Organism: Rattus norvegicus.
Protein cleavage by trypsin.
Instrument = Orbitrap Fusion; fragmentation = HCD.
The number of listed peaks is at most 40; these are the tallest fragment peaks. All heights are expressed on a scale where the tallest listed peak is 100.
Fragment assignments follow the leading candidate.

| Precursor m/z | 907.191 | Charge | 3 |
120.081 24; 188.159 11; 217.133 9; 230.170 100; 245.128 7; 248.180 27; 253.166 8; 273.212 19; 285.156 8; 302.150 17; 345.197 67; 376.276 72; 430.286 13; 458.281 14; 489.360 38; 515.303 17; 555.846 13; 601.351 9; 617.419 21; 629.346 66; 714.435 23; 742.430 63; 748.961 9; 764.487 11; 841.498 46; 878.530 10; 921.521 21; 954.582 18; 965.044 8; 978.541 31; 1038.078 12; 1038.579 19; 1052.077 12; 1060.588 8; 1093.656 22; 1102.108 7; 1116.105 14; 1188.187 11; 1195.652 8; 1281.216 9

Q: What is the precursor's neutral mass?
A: The m/z less the proton mass (1.00728), all multiplied by 3, is 2718.551 Da.

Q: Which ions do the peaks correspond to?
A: {"376.276": "y_1 +K[+229.1629]", "489.360": "y_2 +I", "617.419": "y_3 +Q", "764.487": "y_4 +F", "878.530": "y_5 +N", "1195.652": "y_8 +STE", "1188.187": "y_19^2+", "345.197": "b_1 +[+229.1629]-D", "458.281": "b_2 +L", "515.303": "b_3 +G", "629.346": "b_4 +N", "742.430": "b_5 +L", "841.498": "b_6 +V", "954.582": "b_7 +L", "555.846": "b_8^2+ +R", "921.521": "b_15^2+", "978.541": "b_16^2+ +N", "1052.077": "b_17^2+ +F", "1116.105": "b_18^2+ +Q", "1093.656": "b_8-NH3", "430.286": "a_2", "601.351": "a_4", "714.435": "a_5", "217.133": "int(PF-CO)", "245.128": "int(PF)", "285.156": "int(LGN)", "302.150": "int(PFG)", "120.081": "imm. F", "230.170": "intact tag"}

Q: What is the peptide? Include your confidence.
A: [+229.1629]-DLGNLVLRPFGLSTENFQIK[+229.1629]
Match confidence: firm, 99%